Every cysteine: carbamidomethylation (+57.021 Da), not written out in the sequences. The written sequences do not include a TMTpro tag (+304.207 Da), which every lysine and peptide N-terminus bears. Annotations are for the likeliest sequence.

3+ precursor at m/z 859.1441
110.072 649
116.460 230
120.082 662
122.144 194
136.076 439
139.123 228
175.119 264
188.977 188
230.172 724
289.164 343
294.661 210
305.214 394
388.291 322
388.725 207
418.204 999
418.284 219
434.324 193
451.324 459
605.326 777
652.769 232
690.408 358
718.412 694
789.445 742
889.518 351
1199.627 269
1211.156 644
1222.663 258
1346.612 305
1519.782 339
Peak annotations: y1 175.119, y2 289.164, y3 418.204, b3 605.326, b4 718.412, b5 789.445, imm(F) 120.082, imm(Y) 136.076, whole tag 305.214
Possible sequences:
#1 GENLAIGFDIYKVEENR (confidence 90%)
Modified residues: only the fixed ones
Formula: C103[13C]14H185N25[15N]4O35
Monoisotopic mass: 2574.3939 Da
Mass error: +6.4 ppm
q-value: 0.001
Organism: Mus musculus
Measured neutral mass: 2574.410 Da
Order not shown by the fragments: G1-N3, I6-E14

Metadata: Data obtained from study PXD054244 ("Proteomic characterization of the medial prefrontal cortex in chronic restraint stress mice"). The sample was prepared from Mus musculus. Experimental condition: material: medial prefrontal cortex. Digestion of the proteins employed trypsin. Acquired on Orbitrap Fusion Lumos.